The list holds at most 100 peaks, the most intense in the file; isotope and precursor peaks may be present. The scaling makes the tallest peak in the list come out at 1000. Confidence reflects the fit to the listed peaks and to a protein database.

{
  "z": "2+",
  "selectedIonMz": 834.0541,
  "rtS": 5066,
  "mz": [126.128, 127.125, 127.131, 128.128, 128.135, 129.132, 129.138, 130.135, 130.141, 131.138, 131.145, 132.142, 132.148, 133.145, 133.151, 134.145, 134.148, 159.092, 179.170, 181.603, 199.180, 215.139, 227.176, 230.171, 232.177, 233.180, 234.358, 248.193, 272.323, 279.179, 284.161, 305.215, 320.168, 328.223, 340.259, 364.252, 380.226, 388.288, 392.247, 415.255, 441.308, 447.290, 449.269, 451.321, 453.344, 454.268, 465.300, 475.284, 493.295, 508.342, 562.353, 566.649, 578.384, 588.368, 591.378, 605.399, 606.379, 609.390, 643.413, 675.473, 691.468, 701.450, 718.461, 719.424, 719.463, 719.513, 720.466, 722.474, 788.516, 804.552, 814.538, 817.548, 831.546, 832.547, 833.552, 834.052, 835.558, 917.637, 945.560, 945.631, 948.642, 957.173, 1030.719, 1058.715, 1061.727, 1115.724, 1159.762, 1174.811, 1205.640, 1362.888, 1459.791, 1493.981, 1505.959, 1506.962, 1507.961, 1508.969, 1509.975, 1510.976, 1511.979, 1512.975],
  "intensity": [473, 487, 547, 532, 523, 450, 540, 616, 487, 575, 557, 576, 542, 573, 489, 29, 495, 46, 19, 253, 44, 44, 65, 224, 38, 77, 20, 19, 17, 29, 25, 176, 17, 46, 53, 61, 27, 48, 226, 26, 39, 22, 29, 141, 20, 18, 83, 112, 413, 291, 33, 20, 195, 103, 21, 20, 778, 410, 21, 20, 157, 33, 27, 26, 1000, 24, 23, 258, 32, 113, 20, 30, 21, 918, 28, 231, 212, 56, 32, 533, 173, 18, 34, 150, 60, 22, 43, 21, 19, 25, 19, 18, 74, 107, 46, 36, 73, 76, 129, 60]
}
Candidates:
1. (+304.21)-STLLLLLTGK(+304.21): secure
Mods: a TMTpro tag on the N-terminus and a TMTpro tag on K10; Elemental formula: C65[13C]14H141N13[15N]4O20; Theoretical neutral mass: 1666.0890 Da; Precursor mass error: +2.8 ppm; Species: Mus musculus; Neutral mass: 1666.094 Da
Interpreted peaks: 126.128: reporter ion | 127.125: reporter ion | 127.131: reporter ion | 128.128: reporter ion | 128.135: reporter ion | 129.132: reporter ion | 129.138: reporter ion | 130.135: reporter ion | 130.141: reporter ion | 131.138: reporter ion | 131.145: reporter ion | 132.142: reporter ion | 132.148: reporter ion | 133.145: reporter ion | 133.151: reporter ion | 134.145: reporter ion | 134.148: reporter ion | 199.180: internal-LL-28 | 215.139: internal-TL | 227.176: internal-LL | 305.215: whole tag | 328.223: internal-TLL | 340.259: internal-LLL | 364.252: a1 | 392.247: b1 | 441.308: internal-TLLL | 451.321: y1 | 453.344: internal-LLLL | 465.300: a2 | 475.284: b2-18 | 493.295: b2 | 508.342: y2 | 578.384: a3 | 588.368: b3-18 | 591.378: y3-18 | 606.379: b3 | 609.390: y3 | 691.468: a4 | 701.450: b4-18 | 719.463: b4 | 720.466: b4 13C | 722.474: y4 | 814.538: b5-18 | 817.548: y5-18 | 834.052: prec^2 | 917.637: a6 | 945.631: b6 | 948.642: y6 | 1030.719: a7 | 1058.715: b7 | 1061.727: y7 | 1159.762: b8 | 1174.811: y8

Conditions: Species: Mus musculus. Sample conditions: multiplex: pooled TMTpro-16plex channels of mixed experimental conditions. Protein digestion was performed with trypsin. MS2 spectra: HCD, acquired on Orbitrap Eclipse.